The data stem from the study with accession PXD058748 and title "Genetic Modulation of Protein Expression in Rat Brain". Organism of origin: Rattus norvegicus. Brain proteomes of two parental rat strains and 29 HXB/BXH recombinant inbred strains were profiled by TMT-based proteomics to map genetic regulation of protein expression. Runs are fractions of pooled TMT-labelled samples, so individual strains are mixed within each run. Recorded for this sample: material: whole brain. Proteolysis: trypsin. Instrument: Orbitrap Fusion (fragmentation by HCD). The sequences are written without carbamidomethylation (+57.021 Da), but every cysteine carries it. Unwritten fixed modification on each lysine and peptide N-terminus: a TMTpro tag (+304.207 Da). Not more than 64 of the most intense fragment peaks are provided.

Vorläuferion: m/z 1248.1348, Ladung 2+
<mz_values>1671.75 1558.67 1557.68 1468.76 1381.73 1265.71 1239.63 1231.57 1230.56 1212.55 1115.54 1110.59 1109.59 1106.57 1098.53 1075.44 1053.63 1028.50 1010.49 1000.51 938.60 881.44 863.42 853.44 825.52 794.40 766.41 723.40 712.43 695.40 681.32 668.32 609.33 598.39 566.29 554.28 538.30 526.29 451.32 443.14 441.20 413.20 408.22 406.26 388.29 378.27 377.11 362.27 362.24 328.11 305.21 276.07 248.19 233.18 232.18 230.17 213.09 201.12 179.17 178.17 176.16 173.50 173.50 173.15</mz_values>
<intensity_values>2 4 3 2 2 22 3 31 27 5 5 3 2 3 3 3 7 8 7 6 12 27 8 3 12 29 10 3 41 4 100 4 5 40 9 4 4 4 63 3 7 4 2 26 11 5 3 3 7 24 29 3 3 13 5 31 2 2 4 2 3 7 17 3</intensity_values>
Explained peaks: 451.32: y_1 +K, 598.39: y_2 +F, 712.43: y_3 +N, 825.52: y_4 +L, 938.60: y_5 +L, 1053.63: y_6 +D, 1265.71: y_8 +PD, 406.26: b_1 +T, 566.29: b_2 +C, 681.32: b_3 +D, 794.40: b_4 +I, 881.44: b_5 +S, 1028.50: b_6 +F, 1115.54: b_7 +S, 1230.56: b_8 +D, 1557.68: b_11 +PDD, 695.40: y_3-NH3, 863.42: b_5-H2O, 1010.49: b_6-H2O, 1212.55: b_8-H2O, 378.27: a_1, 538.30: a_2, 766.41: a_4, 853.44: a_5, 1000.51: a_6, 201.12: IS internal, 213.09: DP internal, 276.07: CD internal, 328.11: DPD internal, 441.20: PDDL internal, 443.14: DPDD internal, 554.28: PDDLL internal, 668.32: PDDLLN internal, 305.21: whole tag, 1231.57: b_8 M+1, 1558.67: b_11 M+1
Top candidate: TCDISFSDPDDLLNFK
Certainty: secure
Other possibilities: none found
PTMs: only the fixed ones
Formula: C98[13C]14H173N21[15N]4O36S
Monoisotopic mass: 2494.2547 Da
Explained intensity: 80%
Neutral mass: 2494.255 Da
Order not fixed by the main ion series: P9-D10